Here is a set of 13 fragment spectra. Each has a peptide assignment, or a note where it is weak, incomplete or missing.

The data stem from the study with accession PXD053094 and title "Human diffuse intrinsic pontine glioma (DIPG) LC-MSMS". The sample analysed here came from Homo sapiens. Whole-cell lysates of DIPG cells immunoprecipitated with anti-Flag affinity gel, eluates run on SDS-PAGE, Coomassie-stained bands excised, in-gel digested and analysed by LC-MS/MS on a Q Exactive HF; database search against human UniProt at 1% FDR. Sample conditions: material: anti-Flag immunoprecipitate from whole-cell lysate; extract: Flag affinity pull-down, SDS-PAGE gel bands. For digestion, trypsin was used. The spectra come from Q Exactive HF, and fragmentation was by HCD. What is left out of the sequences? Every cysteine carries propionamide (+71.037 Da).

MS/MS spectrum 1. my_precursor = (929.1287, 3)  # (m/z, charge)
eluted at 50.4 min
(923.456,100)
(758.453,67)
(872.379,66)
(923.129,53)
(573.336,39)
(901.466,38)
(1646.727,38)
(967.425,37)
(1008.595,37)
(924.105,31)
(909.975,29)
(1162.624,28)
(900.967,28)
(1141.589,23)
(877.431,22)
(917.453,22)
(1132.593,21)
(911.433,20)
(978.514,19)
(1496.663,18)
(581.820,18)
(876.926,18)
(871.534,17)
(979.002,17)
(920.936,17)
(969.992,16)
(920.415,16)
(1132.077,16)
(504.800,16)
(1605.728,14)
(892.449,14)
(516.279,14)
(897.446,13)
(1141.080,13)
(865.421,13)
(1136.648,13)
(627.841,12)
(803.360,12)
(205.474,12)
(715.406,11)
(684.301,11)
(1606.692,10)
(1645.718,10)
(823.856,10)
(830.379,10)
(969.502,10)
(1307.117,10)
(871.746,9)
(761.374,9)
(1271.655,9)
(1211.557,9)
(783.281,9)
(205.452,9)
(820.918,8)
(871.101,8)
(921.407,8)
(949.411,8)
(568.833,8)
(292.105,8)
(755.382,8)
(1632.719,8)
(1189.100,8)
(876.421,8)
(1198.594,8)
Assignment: no peptide assigned

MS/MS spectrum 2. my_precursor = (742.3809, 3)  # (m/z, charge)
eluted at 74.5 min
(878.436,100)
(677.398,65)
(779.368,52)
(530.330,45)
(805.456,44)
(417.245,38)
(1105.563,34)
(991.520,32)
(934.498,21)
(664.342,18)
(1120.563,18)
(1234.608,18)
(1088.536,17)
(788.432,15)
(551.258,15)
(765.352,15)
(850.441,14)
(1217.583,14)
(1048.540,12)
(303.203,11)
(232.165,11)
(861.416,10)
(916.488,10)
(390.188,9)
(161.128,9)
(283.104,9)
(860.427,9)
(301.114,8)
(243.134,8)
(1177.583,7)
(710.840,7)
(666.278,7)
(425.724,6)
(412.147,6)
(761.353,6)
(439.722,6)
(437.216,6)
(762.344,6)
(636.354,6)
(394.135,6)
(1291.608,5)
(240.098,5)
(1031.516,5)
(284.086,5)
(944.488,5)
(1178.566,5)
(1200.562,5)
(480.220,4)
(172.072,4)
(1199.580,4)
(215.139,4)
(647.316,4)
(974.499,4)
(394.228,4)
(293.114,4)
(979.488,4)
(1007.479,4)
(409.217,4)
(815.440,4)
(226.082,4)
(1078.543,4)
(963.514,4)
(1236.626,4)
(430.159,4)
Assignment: unassigned

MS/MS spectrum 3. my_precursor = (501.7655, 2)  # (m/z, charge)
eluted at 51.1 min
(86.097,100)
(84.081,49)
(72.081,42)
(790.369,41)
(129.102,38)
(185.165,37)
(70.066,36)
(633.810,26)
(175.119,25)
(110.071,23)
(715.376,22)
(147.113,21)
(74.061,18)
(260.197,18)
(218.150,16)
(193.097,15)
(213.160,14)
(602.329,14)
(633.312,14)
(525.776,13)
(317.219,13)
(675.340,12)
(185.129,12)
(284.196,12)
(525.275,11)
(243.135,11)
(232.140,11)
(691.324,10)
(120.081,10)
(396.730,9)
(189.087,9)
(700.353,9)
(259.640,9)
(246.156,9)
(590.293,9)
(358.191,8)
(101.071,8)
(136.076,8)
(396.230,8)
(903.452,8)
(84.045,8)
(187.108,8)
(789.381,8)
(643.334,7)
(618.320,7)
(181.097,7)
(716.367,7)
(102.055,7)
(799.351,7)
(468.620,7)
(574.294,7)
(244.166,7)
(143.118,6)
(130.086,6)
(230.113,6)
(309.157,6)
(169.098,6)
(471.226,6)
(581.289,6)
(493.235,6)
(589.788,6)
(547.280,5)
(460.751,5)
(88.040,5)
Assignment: SSLPAVSDAR
Probability: 0.70
Not ruled out: none close
Ion assignments:
(86.097,100) <imm. L/I>
(84.081,49) <?>
(72.081,42) <imm. V>
(790.369,41) <?>
(129.102,38) <?>
(185.165,37) <?>
(70.066,36) <imm. P>
(633.810,26) <?>
(175.119,25) <y1>
(110.071,23) <?>
(715.376,22) <y7>
(147.113,21) <?>
(74.061,18) <?>
(260.197,18) <?>
(218.150,16) <?>
(193.097,15) <?>
(213.160,14) <?>
(602.329,14) <?>
(633.312,14) <?>
(525.776,13) <?>
(317.219,13) <?>
(675.340,12) <?>
(185.129,12) <?>
(284.196,12) <?>
(525.275,11) <?>
(243.135,11) <?>
(232.140,11) <?>
(691.324,10) <?>
(120.081,10) <?>
(396.730,9) <?>
(189.087,9) <?>
(700.353,9) <?>
(259.640,9) <?>
(246.156,9) <y2>
(590.293,9) <?>
(358.191,8) <y7(2+)>
(101.071,8) <?>
(136.076,8) <?>
(396.230,8) <?>
(903.452,8) <?>
(84.045,8) <?>
(187.108,8) <?>
(789.381,8) <?>
(643.334,7) <?>
(618.320,7) <y6>
(181.097,7) <?>
(716.367,7) <?>
(102.055,7) <?>
(799.351,7) <?>
(468.620,7) <?>
(574.294,7) <?>
(244.166,7) <?>
(143.118,6) <?>
(130.086,6) <?>
(230.113,6) <?>
(309.157,6) <?>
(169.098,6) <?>
(471.226,6) <?>
(581.289,6) <?>
(493.235,6) <?>
(589.788,6) <?>
(547.280,5) <y5>
(460.751,5) <?>
(88.040,5) <imm. D>

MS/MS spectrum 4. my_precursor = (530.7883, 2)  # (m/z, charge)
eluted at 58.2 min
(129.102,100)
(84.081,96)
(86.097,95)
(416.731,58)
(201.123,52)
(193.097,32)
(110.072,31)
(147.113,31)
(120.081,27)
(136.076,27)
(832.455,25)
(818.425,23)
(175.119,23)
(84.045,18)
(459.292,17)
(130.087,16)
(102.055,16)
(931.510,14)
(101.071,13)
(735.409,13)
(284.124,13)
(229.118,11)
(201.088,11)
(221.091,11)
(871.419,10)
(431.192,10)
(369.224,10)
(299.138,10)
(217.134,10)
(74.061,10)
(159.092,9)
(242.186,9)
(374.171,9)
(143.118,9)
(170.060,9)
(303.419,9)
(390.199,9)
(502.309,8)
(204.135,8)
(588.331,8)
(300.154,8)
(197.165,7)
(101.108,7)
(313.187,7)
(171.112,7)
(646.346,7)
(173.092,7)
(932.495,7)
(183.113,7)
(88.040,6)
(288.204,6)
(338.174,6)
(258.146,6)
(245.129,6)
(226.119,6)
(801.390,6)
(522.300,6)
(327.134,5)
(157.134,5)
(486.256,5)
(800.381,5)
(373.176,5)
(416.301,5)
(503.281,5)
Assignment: unidentified

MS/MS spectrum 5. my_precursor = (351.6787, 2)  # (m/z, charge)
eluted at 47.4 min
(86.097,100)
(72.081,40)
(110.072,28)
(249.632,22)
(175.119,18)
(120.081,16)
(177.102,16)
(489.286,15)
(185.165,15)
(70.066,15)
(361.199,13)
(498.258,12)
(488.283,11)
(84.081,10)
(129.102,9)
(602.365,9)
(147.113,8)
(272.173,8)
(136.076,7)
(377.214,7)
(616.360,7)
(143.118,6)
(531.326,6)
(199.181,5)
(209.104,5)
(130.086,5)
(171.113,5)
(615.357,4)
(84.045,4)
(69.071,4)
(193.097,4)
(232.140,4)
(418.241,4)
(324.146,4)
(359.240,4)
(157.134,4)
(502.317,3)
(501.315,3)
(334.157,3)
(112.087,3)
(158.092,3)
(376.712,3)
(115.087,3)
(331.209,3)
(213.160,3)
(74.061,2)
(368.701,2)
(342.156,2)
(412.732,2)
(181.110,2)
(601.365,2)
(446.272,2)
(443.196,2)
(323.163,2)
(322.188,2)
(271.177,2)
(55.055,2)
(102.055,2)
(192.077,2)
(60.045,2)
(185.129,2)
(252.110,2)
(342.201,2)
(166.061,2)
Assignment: no peptide assigned

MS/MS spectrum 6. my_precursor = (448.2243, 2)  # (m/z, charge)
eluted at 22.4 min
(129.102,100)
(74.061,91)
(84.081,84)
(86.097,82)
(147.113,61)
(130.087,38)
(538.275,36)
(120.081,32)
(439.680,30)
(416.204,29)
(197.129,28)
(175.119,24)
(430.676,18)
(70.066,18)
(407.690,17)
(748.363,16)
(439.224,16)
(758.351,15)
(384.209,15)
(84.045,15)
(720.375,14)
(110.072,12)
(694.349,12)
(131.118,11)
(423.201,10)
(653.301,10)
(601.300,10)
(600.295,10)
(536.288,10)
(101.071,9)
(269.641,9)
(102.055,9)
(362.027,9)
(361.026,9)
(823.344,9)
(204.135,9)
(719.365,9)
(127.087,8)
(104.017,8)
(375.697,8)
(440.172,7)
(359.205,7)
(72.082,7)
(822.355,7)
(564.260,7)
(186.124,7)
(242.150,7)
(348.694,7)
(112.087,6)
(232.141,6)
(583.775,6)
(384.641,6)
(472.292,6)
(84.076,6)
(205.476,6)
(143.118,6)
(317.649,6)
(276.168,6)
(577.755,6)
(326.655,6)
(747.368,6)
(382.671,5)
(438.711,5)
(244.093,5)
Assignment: no confident match

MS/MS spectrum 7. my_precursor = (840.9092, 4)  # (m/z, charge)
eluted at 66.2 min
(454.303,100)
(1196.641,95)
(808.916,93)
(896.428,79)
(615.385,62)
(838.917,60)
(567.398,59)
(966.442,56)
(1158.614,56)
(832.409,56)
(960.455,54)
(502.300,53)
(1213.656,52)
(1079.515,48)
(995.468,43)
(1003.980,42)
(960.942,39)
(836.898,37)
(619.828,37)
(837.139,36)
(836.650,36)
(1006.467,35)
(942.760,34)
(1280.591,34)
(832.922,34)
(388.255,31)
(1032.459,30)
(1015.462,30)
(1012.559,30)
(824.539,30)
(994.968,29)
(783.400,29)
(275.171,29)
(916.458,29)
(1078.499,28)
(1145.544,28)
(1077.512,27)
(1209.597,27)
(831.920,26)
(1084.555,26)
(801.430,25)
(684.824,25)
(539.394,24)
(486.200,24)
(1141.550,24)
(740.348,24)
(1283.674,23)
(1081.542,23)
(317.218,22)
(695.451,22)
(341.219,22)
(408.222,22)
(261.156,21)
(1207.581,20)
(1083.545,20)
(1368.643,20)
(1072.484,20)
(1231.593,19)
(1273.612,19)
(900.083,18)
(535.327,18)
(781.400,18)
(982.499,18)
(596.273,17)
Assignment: no confident match

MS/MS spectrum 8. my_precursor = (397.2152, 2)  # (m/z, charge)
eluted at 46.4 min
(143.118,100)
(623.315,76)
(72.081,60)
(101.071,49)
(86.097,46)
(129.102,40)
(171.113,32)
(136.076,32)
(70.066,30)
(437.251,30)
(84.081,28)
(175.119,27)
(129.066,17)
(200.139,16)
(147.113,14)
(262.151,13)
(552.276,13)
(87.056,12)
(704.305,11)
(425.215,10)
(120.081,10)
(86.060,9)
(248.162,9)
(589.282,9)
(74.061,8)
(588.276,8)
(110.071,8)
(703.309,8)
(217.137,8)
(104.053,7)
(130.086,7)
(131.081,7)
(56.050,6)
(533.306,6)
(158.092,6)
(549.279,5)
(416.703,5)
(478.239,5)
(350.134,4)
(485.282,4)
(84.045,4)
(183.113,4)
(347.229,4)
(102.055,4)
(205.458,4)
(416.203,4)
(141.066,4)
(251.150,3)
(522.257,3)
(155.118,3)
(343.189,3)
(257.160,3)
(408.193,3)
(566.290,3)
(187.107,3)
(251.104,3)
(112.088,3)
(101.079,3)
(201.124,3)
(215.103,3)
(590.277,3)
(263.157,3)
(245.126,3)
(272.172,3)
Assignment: AVADYVR
Probability: 0.50
Not ruled out: none close
Ion assignments:
(143.118,100) <a2>
(623.315,76) <y5>
(72.081,60) <imm. V>
(101.071,49) <?>
(86.097,46) <?>
(129.102,40) <?>
(171.113,32) <b2>
(136.076,32) <imm. Y>
(70.066,30) <?>
(437.251,30) <y3>
(84.081,28) <?>
(175.119,27) <y1>
(129.066,17) <?>
(200.139,16) <?>
(147.113,14) <?>
(262.151,13) <?>
(552.276,13) <y4>
(87.056,12) <?>
(704.305,11) <?>
(425.215,10) <?>
(120.081,10) <?>
(86.060,9) <?>
(248.162,9) <?>
(589.282,9) <?>
(74.061,8) <?>
(588.276,8) <?>
(110.071,8) <?>
(703.309,8) <?>
(217.137,8) <?>
(104.053,7) <?>
(130.086,7) <?>
(131.081,7) <?>
(56.050,6) <?>
(533.306,6) <?>
(158.092,6) <y1-NH3>
(549.279,5) <?>
(416.703,5) <?>
(478.239,5) <?>
(350.134,4) <internal ADY>
(485.282,4) <?>
(84.045,4) <?>
(183.113,4) <?>
(347.229,4) <?>
(102.055,4) <?>
(205.458,4) <?>
(416.203,4) <?>
(141.066,4) <?>
(251.150,3) <?>
(522.257,3) <?>
(155.118,3) <?>
(343.189,3) <?>
(257.160,3) <y2-NH3>
(408.193,3) <?>
(566.290,3) <?>
(187.107,3) <?>
(251.104,3) <?>
(112.088,3) <imm. R-NH3>
(101.079,3) <?>
(201.124,3) <?>
(215.103,3) <?>
(590.277,3) <?>
(263.157,3) <?>
(245.126,3) <?>
(272.172,3) <?>

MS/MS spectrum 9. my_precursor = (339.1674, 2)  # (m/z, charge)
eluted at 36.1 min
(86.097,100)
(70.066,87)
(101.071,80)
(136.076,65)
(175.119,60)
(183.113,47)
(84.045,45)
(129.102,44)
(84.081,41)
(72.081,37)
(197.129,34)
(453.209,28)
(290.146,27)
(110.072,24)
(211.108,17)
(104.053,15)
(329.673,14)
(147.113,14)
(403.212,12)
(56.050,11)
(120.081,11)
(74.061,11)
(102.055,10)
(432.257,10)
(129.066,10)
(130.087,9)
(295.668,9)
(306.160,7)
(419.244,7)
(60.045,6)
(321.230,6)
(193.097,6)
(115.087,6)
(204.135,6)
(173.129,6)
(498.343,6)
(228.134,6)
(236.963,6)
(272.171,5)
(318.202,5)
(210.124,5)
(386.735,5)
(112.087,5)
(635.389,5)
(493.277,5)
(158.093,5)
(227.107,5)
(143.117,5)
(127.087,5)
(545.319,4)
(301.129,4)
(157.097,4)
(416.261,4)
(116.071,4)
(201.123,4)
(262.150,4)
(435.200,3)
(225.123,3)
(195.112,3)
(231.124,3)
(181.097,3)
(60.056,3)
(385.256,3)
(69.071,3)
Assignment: no peptide assigned

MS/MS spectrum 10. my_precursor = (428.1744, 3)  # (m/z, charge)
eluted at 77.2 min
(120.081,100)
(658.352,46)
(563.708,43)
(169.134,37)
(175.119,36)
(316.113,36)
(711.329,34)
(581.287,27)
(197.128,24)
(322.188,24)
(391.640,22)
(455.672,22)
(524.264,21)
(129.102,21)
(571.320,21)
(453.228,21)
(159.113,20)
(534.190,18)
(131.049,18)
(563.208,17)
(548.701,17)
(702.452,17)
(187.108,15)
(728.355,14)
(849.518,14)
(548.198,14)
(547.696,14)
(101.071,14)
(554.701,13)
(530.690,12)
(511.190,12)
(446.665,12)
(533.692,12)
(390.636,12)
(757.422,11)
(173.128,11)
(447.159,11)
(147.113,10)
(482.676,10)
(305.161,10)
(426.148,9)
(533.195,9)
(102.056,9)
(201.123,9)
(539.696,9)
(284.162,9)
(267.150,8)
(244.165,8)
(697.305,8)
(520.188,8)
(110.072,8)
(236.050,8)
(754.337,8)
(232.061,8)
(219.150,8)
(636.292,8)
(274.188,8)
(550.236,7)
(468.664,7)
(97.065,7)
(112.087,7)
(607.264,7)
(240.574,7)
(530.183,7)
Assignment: not identified

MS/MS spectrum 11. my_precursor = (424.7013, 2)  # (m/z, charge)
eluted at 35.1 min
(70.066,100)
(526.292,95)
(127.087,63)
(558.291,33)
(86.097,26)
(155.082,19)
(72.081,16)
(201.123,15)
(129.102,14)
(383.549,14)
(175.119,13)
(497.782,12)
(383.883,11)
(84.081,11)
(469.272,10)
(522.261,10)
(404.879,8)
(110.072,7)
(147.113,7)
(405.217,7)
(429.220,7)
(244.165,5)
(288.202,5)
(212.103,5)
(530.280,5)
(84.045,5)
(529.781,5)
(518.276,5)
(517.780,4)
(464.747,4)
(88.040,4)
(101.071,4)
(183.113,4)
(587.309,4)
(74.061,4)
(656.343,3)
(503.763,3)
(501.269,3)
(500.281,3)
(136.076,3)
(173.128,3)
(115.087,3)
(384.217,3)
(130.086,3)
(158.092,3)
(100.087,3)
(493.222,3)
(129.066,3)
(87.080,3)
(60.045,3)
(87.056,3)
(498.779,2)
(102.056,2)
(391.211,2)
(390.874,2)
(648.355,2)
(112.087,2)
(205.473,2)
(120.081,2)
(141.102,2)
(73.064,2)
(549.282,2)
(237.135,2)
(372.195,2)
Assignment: NM[+15.9949]SPDLR
Probability: 0.40
Not ruled out: none close
Ion assignments:
(70.066,100) <imm. P>
(526.292,95) <?>
(127.087,63) <?>
(558.291,33) <?>
(86.097,26) <imm. L/I>
(155.082,19) <?>
(72.081,16) <?>
(201.123,15) <?>
(129.102,14) <?>
(383.549,14) <?>
(175.119,13) <y1>
(497.782,12) <?>
(383.883,11) <?>
(84.081,11) <?>
(469.272,10) <?>
(522.261,10) <?>
(404.879,8) <?>
(110.072,7) <?>
(147.113,7) <?>
(405.217,7) <?>
(429.220,7) <?>
(244.165,5) <?>
(288.202,5) <y2>
(212.103,5) <?>
(530.280,5) <?>
(84.045,5) <?>
(529.781,5) <?>
(518.276,5) <?>
(517.780,4) <?>
(464.747,4) <?>
(88.040,4) <imm. D>
(101.071,4) <?>
(183.113,4) <?>
(587.309,4) <y5>
(74.061,4) <?>
(656.343,3) <?>
(503.763,3) <?>
(501.269,3) <?>
(500.281,3) <y4>
(136.076,3) <?>
(173.128,3) <?>
(115.087,3) <?>
(384.217,3) <?>
(130.086,3) <?>
(158.092,3) <y1-NH3>
(100.087,3) <?>
(493.222,3) <?>
(129.066,3) <?>
(87.080,3) <?>
(60.045,3) <imm. S>
(87.056,3) <a1>
(498.779,2) <?>
(102.056,2) <?>
(391.211,2) <?>
(390.874,2) <?>
(648.355,2) <?>
(112.087,2) <imm. R-NH3>
(205.473,2) <?>
(120.081,2) <?>
(141.102,2) <?>
(73.064,2) <?>
(549.282,2) <?>
(237.135,2) <?>
(372.195,2) <?>

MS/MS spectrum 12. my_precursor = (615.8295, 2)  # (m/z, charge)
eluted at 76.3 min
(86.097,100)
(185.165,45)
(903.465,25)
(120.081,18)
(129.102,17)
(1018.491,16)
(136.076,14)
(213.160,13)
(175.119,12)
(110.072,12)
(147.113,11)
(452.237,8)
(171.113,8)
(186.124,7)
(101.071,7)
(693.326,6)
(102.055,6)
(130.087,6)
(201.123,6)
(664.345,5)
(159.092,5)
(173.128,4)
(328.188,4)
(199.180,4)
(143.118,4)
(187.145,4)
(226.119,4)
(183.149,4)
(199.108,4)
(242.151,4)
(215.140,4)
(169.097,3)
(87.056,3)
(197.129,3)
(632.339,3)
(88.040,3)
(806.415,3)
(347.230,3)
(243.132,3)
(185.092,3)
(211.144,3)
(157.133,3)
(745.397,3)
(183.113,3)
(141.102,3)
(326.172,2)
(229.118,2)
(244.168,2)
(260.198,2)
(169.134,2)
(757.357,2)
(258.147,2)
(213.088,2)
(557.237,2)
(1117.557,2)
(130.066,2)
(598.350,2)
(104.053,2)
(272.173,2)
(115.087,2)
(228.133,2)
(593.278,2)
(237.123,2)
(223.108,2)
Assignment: no peptide assigned

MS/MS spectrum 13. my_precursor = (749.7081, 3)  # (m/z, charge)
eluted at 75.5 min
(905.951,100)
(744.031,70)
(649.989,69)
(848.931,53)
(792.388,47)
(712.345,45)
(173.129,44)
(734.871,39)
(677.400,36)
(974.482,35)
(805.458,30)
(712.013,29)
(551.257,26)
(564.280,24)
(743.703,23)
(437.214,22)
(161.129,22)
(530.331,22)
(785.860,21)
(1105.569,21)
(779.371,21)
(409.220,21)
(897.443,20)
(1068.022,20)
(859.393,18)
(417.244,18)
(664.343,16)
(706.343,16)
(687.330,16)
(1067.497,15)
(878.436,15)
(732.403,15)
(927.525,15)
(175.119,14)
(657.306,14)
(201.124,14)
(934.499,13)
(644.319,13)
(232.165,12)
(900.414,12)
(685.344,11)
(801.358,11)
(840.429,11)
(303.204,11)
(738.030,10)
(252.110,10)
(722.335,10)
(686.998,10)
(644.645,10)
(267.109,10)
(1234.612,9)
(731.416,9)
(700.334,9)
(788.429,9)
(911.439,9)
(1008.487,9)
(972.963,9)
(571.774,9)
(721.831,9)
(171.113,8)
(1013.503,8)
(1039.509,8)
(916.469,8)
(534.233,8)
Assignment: not identified